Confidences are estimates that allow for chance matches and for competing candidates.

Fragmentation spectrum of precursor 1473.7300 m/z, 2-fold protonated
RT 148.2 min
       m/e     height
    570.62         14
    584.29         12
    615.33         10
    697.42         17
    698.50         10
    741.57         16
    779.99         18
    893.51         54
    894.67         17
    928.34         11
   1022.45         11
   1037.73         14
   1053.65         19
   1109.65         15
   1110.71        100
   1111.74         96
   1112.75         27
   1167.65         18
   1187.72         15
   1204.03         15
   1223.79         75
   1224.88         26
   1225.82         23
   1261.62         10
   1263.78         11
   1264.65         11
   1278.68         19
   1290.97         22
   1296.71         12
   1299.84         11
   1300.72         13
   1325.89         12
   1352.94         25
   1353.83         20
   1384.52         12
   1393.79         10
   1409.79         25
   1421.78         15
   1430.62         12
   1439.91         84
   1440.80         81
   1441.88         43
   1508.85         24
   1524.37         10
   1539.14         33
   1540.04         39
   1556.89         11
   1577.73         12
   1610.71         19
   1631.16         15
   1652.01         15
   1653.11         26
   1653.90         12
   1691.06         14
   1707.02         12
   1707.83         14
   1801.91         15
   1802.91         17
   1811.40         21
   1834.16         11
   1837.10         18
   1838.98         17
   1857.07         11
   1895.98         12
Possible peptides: {"IQEELNYFEEIVSEIGC(cam)PVIDVSQK(+8)": "99%"}
Mods: carbamidomethylation on C17 and a heavy SILAC label on K25
Molecular formula: C124[13C]6H204N28[15N]2O45S
Calculated mass: 2945.4460 Da
Precursor error: -0.2 ppm
Explained intensity: 51%
Cleavages seen: 12 of 24
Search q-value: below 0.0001
Species: Staphylococcus aureus
Order taken from the database: I1-L5, N6-F8, P18-V19, D21-K25
Explained peaks:
- 1110.71: y10
- 1439.91: y13
- 1440.80: y13 iso1
- 1223.79: y11
- 893.51: y8
- 1540.04: y14 iso1
- 1539.14: y14
- 1224.88: y11 iso1
- 1352.94: y12
- 1353.83: y12 iso1
- 1053.65: y9
- 1278.68: b10-NH3
- 1167.65: y20^2
- 1837.10: b15
- 894.67: y8 iso1
- 697.42: y6
- 1421.78: y13-H2O
- 1652.01: y15
- 1037.73: b8
- 1707.83: b14-NH3 iso1
- 1707.02: b14-NH3
- 584.29: y5
- 1577.73: b13-NH3

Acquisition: Biological source: Staphylococcus aureus subsp. aureus str. Newman. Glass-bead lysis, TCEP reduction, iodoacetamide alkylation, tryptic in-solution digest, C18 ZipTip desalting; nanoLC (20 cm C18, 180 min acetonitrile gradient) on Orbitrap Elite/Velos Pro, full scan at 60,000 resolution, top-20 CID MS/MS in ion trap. Cleaved with trypsin. Fragmentation used: CID. Low-resolution MS/MS; allow 0.5 m/z on fragment masses.